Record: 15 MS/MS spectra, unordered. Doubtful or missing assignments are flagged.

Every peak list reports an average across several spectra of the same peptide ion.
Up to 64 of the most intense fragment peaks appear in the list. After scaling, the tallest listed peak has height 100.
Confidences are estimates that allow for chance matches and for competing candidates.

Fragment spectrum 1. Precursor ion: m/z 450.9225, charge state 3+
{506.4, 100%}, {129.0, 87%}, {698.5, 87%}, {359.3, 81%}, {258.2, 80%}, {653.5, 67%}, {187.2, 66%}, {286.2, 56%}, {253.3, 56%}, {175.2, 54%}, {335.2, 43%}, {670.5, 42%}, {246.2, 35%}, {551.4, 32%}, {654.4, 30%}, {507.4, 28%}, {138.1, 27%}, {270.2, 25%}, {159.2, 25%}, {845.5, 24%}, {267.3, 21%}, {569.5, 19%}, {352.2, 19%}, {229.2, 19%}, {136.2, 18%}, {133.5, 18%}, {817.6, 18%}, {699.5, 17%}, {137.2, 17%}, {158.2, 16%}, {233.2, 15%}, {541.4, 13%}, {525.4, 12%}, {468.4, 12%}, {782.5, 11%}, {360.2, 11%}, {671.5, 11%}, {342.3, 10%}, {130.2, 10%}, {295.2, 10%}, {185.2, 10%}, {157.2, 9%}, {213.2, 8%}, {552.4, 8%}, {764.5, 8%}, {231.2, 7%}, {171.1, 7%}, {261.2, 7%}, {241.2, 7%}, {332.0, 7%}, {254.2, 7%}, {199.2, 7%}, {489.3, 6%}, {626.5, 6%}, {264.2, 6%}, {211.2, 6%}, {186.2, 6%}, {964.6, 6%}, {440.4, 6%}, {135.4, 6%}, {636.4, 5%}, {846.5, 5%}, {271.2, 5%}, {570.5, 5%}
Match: LRPTTEFFLAR
Estimated confidence: 99%
What each peak is:
- 157.2: y1-H2O
- 158.2: y1-NH3
- 175.2: y1
- 229.2: y2-NH3
- 246.2: y2
- 253.3: b2-NH3
- 270.2: b2
- 342.3: y3-NH3
- 359.3: y3
- 360.2: y3 iso1
- 440.4: a4
- 468.4: b4
- 489.3: y4-NH3
- 506.4: y4
- 507.4: y4 iso1
- 541.4: y9++
- 551.4: b5-H2O
- 552.4: b5-H2O iso1
- 569.5: b5
- 570.5: b5 iso1
- 636.4: y5-NH3
- 653.5: y5
- 654.4: y5 iso1
- 698.5: b6
- 699.5: b6 iso1
- 764.5: y6-H2O
- 782.5: y6
- 845.5: b7
- 846.5: b7 iso1

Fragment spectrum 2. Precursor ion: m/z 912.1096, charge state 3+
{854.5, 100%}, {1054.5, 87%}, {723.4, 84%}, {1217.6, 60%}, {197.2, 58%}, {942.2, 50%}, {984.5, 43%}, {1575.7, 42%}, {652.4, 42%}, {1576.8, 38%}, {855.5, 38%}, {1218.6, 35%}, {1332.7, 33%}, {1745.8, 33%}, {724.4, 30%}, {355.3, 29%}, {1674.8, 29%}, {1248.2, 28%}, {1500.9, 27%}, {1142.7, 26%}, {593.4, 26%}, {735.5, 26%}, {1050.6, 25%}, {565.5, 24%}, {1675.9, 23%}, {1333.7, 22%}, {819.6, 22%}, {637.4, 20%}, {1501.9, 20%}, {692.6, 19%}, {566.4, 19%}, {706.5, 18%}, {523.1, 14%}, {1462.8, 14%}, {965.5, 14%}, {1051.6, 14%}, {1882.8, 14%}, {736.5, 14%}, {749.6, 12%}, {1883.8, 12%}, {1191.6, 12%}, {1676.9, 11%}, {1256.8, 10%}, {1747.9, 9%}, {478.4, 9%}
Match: QILIDAVVHAVNEDYAEMANDFTR
Estimated confidence: 99%
What each peak is:
- 355.3: b3
- 565.5: b5-H2O
- 637.4: b12++ or b6-NH3
- 652.4: y5
- 706.5: y6-NH3
- 723.4: y6
- 724.4: y6 iso1
- 735.5: b7-H2O
- 854.5: y7
- 855.5: y7 iso1
- 942.2: y16++
- 965.5: y8-H2O
- 1054.5: y9
- 1142.7: b11-NH3
- 1217.6: y10
- 1218.6: y10 iso1
- 1256.8: b12-NH3
- 1332.7: y11
- 1333.7: y11 iso1
- 1575.7: y13
- 1576.8: y13 iso1
- 1674.8: y14
- 1675.9: y14 iso1
- 1745.8: y15
- 1882.8: y16
- 1883.8: y16 iso1

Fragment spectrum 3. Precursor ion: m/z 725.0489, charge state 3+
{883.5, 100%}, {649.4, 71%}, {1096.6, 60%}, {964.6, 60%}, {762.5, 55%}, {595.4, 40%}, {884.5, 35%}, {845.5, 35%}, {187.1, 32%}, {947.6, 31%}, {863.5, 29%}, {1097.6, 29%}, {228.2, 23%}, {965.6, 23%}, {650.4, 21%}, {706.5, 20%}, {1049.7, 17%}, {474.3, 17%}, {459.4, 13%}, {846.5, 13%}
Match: LRESYITTLNVC(+57.02)QAYTLK
Estimated confidence: 90%
What each peak is:
- 595.4: y5
- 649.4: b5
- 650.4: b5 iso1
- 706.5: y12++ or y6-NH3
- 762.5: b6
- 845.5: b7-H2O
- 846.5: b7-H2O iso1
- 863.5: b7
- 883.5: y7
- 884.5: y7 iso1
- 964.6: b8
- 1049.7: a9
- 1096.6: y9
- 1097.6: y9 iso1

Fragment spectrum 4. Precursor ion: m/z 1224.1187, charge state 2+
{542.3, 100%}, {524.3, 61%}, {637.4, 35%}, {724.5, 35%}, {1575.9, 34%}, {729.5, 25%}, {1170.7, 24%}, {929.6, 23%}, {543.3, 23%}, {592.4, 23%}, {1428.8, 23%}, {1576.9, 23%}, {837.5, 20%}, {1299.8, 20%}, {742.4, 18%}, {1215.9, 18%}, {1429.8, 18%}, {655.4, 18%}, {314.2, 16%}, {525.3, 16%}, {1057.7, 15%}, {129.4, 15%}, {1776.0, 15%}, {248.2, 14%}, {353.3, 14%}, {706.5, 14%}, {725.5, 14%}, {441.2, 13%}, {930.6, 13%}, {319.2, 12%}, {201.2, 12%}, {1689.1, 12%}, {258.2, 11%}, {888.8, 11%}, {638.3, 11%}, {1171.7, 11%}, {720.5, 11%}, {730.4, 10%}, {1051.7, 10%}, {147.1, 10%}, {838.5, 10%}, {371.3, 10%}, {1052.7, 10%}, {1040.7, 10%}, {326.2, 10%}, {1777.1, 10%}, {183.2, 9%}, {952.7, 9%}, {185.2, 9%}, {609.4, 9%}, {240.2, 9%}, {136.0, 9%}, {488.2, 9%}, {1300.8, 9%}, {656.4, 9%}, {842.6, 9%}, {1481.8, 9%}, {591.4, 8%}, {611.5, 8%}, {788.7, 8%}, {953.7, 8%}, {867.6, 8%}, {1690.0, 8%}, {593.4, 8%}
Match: QVDDTLSLFEELQSLHSSVATK
Estimated confidence: 99%
What each peak is:
- 147.1: y1
- 248.2: y2
- 319.2: y3
- 326.2: b3-NH3
- 441.2: b4-NH3
- 542.3: b5-NH3
- 543.3: b5-NH3 iso1
- 592.4: y6
- 593.4: y6 iso1
- 655.4: b6-NH3
- 656.4: b6-NH3 iso1
- 729.5: y7
- 730.4: y7 iso1
- 742.4: b7-NH3
- 788.7: y14++
- 842.6: y8
- 888.8: y16++
- 929.6: y9
- 930.6: y9 iso1
- 1040.7: y10-NH3
- 1057.7: y10
- 1170.7: y11
- 1171.7: y11 iso1
- 1299.8: y12
- 1300.8: y12 iso1
- 1428.8: y13
- 1429.8: y13 iso1
- 1575.9: y14
- 1576.9: y14 iso1
- 1689.1: y15
- 1690.0: y15 iso1
- 1776.0: y16
- 1777.1: y16 iso1

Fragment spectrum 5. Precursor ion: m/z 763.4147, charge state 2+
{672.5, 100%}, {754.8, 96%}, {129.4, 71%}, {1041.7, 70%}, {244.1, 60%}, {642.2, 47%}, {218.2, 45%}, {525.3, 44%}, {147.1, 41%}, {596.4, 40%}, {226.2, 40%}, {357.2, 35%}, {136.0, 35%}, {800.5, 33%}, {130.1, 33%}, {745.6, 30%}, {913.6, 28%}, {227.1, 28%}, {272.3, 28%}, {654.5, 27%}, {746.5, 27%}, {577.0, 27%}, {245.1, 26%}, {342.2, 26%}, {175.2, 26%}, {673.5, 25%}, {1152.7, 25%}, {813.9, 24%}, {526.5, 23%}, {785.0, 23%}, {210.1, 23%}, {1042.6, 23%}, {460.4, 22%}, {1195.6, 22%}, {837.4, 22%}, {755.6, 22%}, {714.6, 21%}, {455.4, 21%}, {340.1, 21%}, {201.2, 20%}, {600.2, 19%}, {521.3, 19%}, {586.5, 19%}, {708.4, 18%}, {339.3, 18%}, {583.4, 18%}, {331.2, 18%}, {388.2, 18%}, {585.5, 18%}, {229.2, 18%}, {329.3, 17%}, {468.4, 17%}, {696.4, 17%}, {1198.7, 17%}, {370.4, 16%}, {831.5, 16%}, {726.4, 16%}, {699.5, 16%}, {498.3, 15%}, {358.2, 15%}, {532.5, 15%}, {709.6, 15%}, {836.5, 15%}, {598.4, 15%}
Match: QDIQGALKPDEIAK
Estimated confidence: 99%
What each peak is:
- 130.1: y1-NH3
- 147.1: y1
- 201.2: y2-NH3
- 218.2: y2
- 226.2: b2-H2O
- 244.1: b2
- 329.3: a3
- 331.2: y3
- 339.3: b3-H2O
- 340.1: b3-NH3
- 357.2: b3
- 460.4: y4
- 521.3: y10++
- 585.5: y11++ or a6
- 642.2: y12++
- 672.5: y6
- 673.5: y6 iso1
- 699.5: y13++
- 708.4: b7-H2O
- 726.4: b7
- 754.8: p-H2O++
- 800.5: y7
- 836.5: b8-H2O
- 837.4: b8-NH3
- 913.6: y8
- 1041.7: y10
- 1042.6: y10 iso1
- 1152.7: y11-NH3
- 1195.6: b11

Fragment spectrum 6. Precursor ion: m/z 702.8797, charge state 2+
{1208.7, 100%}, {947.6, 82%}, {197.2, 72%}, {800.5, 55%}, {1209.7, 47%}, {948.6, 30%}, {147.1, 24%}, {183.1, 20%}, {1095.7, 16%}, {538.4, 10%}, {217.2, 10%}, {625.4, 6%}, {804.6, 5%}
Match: PVNFFESNPILK
Estimated confidence: 90%
What each peak is:
- 147.1: y1
- 197.2: b2
- 800.5: y7
- 804.6: b7-NH3
- 947.6: y8
- 948.6: y8 iso1
- 1208.7: y10
- 1209.7: y10 iso1

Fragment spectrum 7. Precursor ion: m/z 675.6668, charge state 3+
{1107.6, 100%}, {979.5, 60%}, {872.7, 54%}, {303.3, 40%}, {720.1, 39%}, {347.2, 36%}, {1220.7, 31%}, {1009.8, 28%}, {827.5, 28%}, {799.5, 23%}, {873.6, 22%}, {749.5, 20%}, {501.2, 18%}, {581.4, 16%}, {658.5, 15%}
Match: LAPAFSAFLGAAC(+57.02)ADGSDRK
Estimated confidence: 90%
What each peak is:
- 303.3: y2
- 658.5: b7
- 720.1: y14++
- 872.7: y17++
- 979.5: y9
- 1107.6: y11
- 1220.7: y12

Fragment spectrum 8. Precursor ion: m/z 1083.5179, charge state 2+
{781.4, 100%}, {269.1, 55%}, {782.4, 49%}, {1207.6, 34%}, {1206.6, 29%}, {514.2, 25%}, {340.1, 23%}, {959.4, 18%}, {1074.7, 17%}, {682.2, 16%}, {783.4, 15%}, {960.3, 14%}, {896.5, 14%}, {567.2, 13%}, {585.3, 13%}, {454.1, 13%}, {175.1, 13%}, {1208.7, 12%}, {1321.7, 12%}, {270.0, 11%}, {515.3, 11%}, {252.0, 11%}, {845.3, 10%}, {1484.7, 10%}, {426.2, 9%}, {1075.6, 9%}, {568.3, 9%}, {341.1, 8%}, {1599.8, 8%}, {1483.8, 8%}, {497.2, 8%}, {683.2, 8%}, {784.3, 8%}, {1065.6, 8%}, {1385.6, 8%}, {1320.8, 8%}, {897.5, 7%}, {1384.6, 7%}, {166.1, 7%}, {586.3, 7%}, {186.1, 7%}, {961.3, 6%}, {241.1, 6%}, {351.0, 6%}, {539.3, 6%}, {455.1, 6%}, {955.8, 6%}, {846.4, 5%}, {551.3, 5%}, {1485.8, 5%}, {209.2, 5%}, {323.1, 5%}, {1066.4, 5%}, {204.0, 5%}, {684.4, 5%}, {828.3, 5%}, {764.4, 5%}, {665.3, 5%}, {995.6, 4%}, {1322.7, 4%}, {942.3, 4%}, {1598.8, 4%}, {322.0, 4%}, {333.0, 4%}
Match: MHANLDYNPN(+0.98)VDPVAPLER
Estimated confidence: 60%
Competing matches: MHANLDYN(+0.98)PNVDPVAPLER (prob. 25%); MHAN(+0.98)LDYNPNVDPVAPLER (prob. 10%)
What each peak is, taking the likeliest candidate:
- 175.1: y1
- 241.1: a2
- 269.1: b2
- 322.0: b3-H2O
- 323.1: b3-NH3
- 340.1: b3
- 426.2: a4
- 454.1: b4
- 497.2: y4-NH3
- 514.2: y4
- 515.3: y4 iso1
- 539.3: a5
- 567.2: b5
- 585.3: y5
- 586.3: y5 iso1
- 665.3: b6-NH3
- 682.2: b6
- 683.2: b6 iso1
- 684.4: y6
- 764.4: y7-NH3
- 781.4: y7
- 782.4: y7 iso1
- 828.3: b7-NH3
- 845.3: b7
- 846.4: b7 iso1
- 896.5: y8
- 897.5: y8 iso1
- 942.3: b8-NH3
- 959.4: b8
- 960.3: b8 iso1
- 995.6: y9
- 1074.7: p-H2O++
- 1207.6: y11
- 1208.7: y11 iso1
- 1321.7: y12
- 1322.7: y12 iso1
- 1385.6: b12
- 1484.7: y13
- 1485.8: y13 iso1
- 1599.8: y14

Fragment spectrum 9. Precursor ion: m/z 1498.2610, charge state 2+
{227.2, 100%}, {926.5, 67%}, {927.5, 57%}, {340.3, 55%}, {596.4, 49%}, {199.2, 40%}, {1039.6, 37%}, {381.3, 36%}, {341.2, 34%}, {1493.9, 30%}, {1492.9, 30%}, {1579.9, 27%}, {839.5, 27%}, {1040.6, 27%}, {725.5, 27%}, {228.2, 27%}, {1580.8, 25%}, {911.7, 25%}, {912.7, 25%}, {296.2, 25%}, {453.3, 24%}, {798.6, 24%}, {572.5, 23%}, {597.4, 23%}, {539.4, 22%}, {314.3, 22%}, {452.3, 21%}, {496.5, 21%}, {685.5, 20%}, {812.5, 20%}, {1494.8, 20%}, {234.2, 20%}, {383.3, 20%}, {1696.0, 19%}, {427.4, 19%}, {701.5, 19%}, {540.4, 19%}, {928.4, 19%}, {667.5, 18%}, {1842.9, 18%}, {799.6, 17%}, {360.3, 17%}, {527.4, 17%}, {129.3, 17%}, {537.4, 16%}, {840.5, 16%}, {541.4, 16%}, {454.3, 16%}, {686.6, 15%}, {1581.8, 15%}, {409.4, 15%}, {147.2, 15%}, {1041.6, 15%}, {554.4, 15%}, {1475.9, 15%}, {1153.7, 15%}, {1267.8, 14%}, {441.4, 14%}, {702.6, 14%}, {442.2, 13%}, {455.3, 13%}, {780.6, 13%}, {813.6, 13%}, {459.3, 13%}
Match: LLILSSGQVLEFDSPEN(+0.98)LLSNEGSAFSK
Estimated confidence: 80%
Competing matches: LLILSSGQVLEFDSPENLLSN(+0.98)EGSAFSK (prob. 15%)
What each peak is, taking the likeliest candidate:
- 129.3: y1-H2O
- 147.2: y1
- 199.2: a2
- 227.2: b2
- 234.2: y2
- 340.3: b3
- 381.3: y3
- 452.3: y4
- 453.3: b4
- 539.4: y5
- 596.4: y6
- 597.4: y6 iso1
- 667.5: b7-NH3
- 725.5: y7
- 812.5: b8
- 813.6: b8 iso1
- 839.5: y8
- 840.5: y8 iso1
- 911.7: b9
- 926.5: y9
- 1039.6: y10
- 1040.6: y10 iso1
- 1153.7: b11
- 1267.8: y12
- 1475.9: y14-H2O
- 1493.9: y14
- 1494.8: y14 iso1
- 1580.8: y15
- 1581.8: y15 iso1
- 1696.0: y16
- 1842.9: y17

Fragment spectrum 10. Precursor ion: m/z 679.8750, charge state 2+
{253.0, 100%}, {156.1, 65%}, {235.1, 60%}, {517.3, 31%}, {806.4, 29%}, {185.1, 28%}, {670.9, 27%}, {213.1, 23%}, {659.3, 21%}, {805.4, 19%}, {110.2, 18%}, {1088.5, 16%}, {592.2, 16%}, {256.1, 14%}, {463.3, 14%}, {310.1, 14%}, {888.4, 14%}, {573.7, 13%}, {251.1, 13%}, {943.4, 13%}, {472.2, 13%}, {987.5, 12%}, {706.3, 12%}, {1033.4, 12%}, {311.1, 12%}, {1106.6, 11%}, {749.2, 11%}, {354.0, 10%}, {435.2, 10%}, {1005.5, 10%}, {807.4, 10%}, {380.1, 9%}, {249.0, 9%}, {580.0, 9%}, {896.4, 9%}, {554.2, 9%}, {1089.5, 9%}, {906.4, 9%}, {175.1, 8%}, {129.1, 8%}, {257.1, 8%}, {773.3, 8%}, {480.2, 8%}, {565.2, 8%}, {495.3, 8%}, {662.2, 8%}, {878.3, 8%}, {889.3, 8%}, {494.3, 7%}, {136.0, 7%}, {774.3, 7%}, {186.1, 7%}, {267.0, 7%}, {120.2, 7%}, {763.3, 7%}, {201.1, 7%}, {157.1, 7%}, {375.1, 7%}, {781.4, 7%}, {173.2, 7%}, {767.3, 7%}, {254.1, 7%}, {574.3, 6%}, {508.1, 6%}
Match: LVLHENVTVTPH
Estimated confidence: 99%
What each peak is:
- 156.1: y1
- 185.1: a2
- 213.1: b2
- 235.1: y2-H2O
- 253.0: y2
- 354.0: y3
- 375.1: y7-H2O++
- 435.2: a4 or y4-H2O
- 463.3: b4
- 517.3: y9++
- 554.2: y5
- 573.7: y10++
- 574.3: b5-H2O
- 592.2: b5
- 670.9: p-H2O++
- 706.3: b6
- 767.3: y7
- 805.4: b7
- 878.3: y8-H2O
- 888.4: b8-H2O
- 896.4: y8
- 906.4: b8
- 987.5: b9-H2O
- 1005.5: b9
- 1033.4: y9
- 1088.5: b10-H2O
- 1106.6: b10

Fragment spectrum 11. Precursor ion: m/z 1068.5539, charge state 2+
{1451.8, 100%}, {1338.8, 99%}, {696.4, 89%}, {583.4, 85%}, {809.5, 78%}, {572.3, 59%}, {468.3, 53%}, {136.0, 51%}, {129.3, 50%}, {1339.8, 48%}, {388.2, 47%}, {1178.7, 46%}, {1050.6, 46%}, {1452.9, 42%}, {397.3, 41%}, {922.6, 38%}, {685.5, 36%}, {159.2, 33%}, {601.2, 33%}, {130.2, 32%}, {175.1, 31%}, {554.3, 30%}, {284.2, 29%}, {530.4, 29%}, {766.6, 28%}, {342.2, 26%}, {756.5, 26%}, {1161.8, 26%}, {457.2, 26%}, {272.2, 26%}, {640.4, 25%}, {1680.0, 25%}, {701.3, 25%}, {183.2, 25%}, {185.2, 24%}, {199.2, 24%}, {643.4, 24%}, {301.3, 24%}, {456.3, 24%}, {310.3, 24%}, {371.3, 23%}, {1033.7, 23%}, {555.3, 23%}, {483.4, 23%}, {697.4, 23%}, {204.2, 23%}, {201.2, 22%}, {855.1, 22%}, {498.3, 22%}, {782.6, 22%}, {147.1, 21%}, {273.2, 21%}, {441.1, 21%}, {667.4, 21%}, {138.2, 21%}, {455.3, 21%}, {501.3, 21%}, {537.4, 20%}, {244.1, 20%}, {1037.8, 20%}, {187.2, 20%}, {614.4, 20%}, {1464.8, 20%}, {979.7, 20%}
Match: LASGQDILC(+57.02)QQLIIDASYK
Estimated confidence: 99%
What each peak is:
- 129.3: y1-H2O
- 136.0: immonium Y
- 147.1: y1
- 185.2: b2
- 244.1: a3
- 272.2: b3
- 301.3: a4
- 310.3: y2
- 397.3: y3
- 457.2: b5
- 468.3: y4
- 554.3: b6-H2O
- 572.3: b6
- 583.4: y5
- 667.4: b7-H2O
- 685.5: b7
- 696.4: y6
- 697.4: y6 iso1
- 809.5: y7
- 922.6: y8
- 1033.7: y9-NH3
- 1050.6: y9
- 1161.8: y10-NH3
- 1178.7: y10
- 1338.8: y11
- 1339.8: y11 iso1
- 1451.8: y12
- 1452.9: y12 iso1
- 1680.0: y14

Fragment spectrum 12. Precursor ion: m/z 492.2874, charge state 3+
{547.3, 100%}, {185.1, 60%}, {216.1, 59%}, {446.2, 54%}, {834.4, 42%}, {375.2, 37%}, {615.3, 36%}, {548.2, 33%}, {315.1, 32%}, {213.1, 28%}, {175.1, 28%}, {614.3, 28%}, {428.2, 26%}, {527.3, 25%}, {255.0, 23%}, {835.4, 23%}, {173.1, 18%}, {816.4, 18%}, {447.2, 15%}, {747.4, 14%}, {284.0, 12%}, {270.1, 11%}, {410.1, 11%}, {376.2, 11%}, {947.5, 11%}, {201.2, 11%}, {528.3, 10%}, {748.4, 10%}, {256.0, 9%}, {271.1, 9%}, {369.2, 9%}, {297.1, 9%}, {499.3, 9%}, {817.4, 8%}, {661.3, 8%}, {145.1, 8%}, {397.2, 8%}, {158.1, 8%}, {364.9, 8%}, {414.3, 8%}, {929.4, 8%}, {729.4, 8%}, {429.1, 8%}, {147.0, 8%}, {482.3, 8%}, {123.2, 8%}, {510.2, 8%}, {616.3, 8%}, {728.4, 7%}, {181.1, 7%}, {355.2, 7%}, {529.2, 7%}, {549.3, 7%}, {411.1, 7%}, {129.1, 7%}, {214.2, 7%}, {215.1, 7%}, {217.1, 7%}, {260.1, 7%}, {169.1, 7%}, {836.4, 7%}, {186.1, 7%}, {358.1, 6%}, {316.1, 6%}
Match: LVSQ(+0.98)VISSLTASLR
Estimated confidence: 99%
What each peak is:
- 158.1: y1-NH3
- 175.1: y1
- 185.1: a2
- 213.1: b2
- 270.1: y2-H2O
- 358.1: y3-NH3
- 364.9: b7++
- 375.2: y3
- 376.2: y3 iso1
- 428.2: y4-H2O
- 446.2: y4
- 447.2: y4 iso1
- 510.2: b5-H2O
- 547.3: y5
- 548.2: y5 iso1
- 728.4: b7
- 729.4: y7-H2O
- 747.4: y7
- 816.4: y8-H2O
- 817.4: y8-H2O iso1
- 834.4: y8
- 835.4: y8 iso1
- 929.4: y9-H2O
- 947.5: y9

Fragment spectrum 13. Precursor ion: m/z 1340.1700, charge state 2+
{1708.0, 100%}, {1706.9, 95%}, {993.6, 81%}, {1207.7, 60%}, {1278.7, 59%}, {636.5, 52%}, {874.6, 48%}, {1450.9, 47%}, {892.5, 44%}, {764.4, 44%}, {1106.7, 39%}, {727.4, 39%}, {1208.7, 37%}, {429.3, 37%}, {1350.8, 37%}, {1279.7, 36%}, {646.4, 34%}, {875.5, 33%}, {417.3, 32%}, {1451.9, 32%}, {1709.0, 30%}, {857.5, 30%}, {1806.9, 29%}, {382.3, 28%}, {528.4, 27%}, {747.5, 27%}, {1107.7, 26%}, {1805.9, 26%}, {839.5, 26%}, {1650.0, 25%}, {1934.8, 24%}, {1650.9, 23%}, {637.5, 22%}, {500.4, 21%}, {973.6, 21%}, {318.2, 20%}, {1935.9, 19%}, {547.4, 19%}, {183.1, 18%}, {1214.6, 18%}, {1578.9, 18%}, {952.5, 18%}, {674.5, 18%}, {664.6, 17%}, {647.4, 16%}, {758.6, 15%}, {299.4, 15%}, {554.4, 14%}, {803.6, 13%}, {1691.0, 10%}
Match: M(+15.99)VVAQTVEVGAQTAATLTQQTEQMK
Estimated confidence: 99%
What each peak is:
- 318.2: a3
- 417.3: b4
- 528.4: b5-NH3
- 636.5: y5
- 637.5: y5 iso1
- 646.4: b6
- 647.4: b6 iso1
- 727.4: b7-H2O
- 747.5: y6-NH3
- 764.4: y6
- 857.5: b8-NH3
- 874.6: b8
- 875.5: b8 iso1
- 892.5: y7
- 973.6: b9
- 993.6: y8
- 1106.7: y9
- 1107.7: y9 iso1
- 1207.7: y10
- 1208.7: y10 iso1
- 1278.7: y11
- 1279.7: y11 iso1
- 1450.9: y13
- 1451.9: y13 iso1
- 1578.9: y14
- 1650.0: y15
- 1650.9: y15 iso1
- 1706.9: y16
- 1708.0: y16 iso1
- 1805.9: y17
- 1806.9: y17 iso1

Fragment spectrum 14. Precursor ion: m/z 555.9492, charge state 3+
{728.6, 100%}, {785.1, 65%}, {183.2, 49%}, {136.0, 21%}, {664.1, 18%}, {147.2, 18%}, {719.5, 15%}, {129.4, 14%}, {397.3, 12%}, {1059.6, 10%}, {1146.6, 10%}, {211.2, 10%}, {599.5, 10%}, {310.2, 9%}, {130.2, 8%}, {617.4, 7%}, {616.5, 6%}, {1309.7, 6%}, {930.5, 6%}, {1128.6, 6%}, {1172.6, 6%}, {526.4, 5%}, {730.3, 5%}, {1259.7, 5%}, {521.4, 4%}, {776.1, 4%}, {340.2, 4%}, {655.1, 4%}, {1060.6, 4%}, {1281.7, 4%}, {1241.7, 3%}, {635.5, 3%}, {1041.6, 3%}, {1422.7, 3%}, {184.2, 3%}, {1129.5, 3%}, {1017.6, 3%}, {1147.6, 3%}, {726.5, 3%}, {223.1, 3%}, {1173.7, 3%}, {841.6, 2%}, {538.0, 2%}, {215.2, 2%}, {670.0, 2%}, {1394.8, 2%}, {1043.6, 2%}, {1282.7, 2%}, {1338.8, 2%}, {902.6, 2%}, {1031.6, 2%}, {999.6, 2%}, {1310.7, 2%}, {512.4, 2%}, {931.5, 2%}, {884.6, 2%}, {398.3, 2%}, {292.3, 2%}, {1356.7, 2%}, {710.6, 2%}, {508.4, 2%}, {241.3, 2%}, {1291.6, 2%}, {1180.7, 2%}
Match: PIEESLRDTVESYK
Estimated confidence: 99%
What each peak is:
- 136.0: immonium Y
- 147.2: y1
- 183.2: a2
- 211.2: b2
- 310.2: y2
- 340.2: b3
- 397.3: y3
- 398.3: y3 iso1
- 512.4: b9-H2O++
- 521.4: b9++
- 526.4: y4
- 599.5: y10++
- 635.5: b11++
- 655.1: y11-H2O++
- 664.1: y11++
- 670.0: b12-H2O++
- 719.5: y12-H2O++
- 726.5: y6
- 728.6: y12++
- 776.1: y13-H2O++
- 785.1: y13++
- 841.6: y7
- 1041.6: b9
- 1309.7: y11-NH3
- 1310.7: y11-NH3 iso1
- 1338.8: b12-H2O
- 1356.7: b12

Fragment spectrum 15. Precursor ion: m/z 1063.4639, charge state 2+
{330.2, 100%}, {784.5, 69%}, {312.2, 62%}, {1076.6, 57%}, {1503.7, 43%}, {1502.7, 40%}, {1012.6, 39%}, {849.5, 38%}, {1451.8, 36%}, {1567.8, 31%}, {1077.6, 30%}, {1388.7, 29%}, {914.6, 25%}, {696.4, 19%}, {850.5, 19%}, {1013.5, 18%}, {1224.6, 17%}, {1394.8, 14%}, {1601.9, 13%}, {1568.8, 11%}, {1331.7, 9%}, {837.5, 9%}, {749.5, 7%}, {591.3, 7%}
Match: LESMVDGGNFYEAQQM(+15.99)YK
Estimated confidence: 90%
What each peak is:
- 312.2: b3-H2O
- 330.2: b3
- 696.4: y5-NH3
- 784.5: y6
- 1076.6: y8
- 1077.6: y8 iso1
- 1394.8: y11
- 1451.8: y12

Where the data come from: The sample is from Zea mays. MS2 fragmentation method: HCD. Low-resolution MS/MS; allow 0.5 m/z on fragment masses.